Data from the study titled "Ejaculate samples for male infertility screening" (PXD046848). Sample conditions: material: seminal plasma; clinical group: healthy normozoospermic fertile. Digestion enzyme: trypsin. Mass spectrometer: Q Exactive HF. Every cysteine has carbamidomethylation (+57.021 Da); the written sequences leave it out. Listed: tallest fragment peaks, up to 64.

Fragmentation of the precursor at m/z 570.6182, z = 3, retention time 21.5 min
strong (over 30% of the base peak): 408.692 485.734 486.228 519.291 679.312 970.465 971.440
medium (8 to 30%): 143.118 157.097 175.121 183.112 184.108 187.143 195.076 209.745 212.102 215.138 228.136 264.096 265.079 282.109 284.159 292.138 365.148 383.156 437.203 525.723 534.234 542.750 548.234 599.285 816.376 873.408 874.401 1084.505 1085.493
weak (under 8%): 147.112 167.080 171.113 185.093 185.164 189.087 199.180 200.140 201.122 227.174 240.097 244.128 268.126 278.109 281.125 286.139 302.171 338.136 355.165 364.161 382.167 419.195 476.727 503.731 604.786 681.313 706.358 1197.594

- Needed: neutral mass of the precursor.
  Multiplying (m/z − 1.00728) by 3 gives a neutral mass of 1708.833 Da.

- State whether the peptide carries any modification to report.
  No reportable modification.

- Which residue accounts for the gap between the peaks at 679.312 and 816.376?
  The spacing comes out at 137.064. That corresponds to histidine (H), residue mass 137.059.

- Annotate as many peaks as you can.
  175.121 -> y1; 519.291 -> y5; 679.312 -> y6; 816.376 -> y7; 408.692 -> y7^2; 873.408 -> y8; 437.203 -> y8^2; 970.465 -> y9; 485.734 -> y9^2; 1084.505 -> y10; 542.750 -> y10^2; 1197.594 -> y11; 599.285 -> y11^2; 706.358 -> y13^2; 212.102 -> b2; 476.727 -> y9-18^2; 534.234 -> y10-17^2; 195.076 -> b2-17; 281.125 -> b3-18; 282.109 -> b3-17; 382.167 -> b4-18; 383.156 -> b4-17; 184.108 -> a2; 157.097 -> internal-PS-28; 167.080 -> internal-PS-18; 183.112 -> internal-SL-18; 185.093 -> internal-PS; 187.143 -> internal-TI-28; 189.087 -> internal-ST; 199.180 -> internal-IL-28; 200.140 -> internal-LN-28; 201.122 -> internal-SL; 215.138 -> internal-TI; 227.174 -> internal-IL; 228.136 -> internal-LN; 284.159 -> internal-STI-18; 286.139 -> internal-PST; 292.138 -> internal-PGH; 302.171 -> internal-STI

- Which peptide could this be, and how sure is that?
  NPSTILNPGHCGSLSR, high, 99%

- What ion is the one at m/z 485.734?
  m/z 485.734 is y9^2: the last 9 residues (PGHCGSLSR), charge 2+.